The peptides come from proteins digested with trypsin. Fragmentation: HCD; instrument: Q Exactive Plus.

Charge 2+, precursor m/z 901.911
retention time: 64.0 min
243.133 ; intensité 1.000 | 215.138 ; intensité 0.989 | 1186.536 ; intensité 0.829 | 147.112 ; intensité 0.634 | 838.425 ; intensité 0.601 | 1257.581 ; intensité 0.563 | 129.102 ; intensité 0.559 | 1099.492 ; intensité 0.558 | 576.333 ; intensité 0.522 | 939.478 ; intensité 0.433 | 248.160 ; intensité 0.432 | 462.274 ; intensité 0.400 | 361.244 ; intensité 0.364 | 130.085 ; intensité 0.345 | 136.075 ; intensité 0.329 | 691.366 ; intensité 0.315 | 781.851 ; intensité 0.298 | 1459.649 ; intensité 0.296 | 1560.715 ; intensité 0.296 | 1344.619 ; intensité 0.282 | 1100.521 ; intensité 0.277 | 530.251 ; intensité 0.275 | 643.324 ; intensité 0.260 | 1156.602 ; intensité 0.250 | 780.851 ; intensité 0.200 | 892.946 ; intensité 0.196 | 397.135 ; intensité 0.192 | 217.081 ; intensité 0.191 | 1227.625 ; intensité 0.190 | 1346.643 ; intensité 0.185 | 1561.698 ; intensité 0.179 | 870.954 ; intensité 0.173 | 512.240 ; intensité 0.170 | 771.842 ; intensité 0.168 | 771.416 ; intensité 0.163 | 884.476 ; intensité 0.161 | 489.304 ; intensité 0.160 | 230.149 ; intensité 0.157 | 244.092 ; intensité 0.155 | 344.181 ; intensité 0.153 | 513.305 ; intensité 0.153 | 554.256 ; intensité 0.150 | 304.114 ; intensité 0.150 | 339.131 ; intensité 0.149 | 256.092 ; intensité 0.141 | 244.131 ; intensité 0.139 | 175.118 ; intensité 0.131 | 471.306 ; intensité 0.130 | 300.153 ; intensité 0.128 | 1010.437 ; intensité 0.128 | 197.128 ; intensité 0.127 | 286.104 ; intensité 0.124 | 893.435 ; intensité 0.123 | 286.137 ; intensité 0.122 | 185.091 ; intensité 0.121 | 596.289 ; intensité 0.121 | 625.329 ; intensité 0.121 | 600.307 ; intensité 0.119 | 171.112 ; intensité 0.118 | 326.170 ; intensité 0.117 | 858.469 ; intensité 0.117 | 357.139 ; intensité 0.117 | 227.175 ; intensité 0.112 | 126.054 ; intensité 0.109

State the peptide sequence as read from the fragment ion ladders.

From precursor m/z 901.911 and charge 2+, the neutral mass comes to 1801.807 Da.

y series, read from the C-terminus, starting from water plus a proton (19.018):
y1 147.112: +128.094 = K
y2 248.160: +101.048 = T
y3 361.244: +113.084 = L/I
y4 489.304: +128.060 = Q
y5 576.333: +87.029 = S
y6 691.366: +115.033 = D
y7 838.425: +147.059 = F
y8 939.478: +101.053 = T
y9 1099.492: +160.014 = C(+57.02)
y10 1186.536: +87.044 = S
y11 1257.581: +71.045 = A
y12 1344.619: +87.038 = S
y13 1459.649: +115.030 = D
y14 1560.715: +101.066 = T
The gap from the last y ion to the whole peptide (MH+) is 242.10, which corresponds to a gap consistent with N + Q

b series | from N-terminus | start H+ (1.007):
b2 243.133: +242.126 = a gap consistent with E + L/I, or K + N
b3 344.181: +101.048 = T

Putting the steps together: {242.126}TDSASC[+57.0215]TFDSQLTK. This is not a full sequence. Any L could be I.

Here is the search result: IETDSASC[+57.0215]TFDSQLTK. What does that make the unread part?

IE accounts for the 242.126 gap (calc. 242.127).
The whole peptide comes to 1801.804 Da, against 1801.807 measured.

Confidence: very high
Peak labels:
y1-H2O	129.102
y1-NH3	130.085
y1	147.112
a2	215.138
internal TD	217.081
y2-H2O	230.149
b2	243.133
y2	248.160
internal TDS-H2O	286.104
internal TDS	304.114
b3-H2O	326.170
b3	344.181
y3	361.244
y4	489.304
y5	576.333
y6	691.366
y14-H2O^2	771.842
y14^2	780.851
y7	838.425
y8	939.478
y9	1099.492
y10	1186.536
y11	1257.581
y12	1344.619
y13	1459.649
y14	1560.715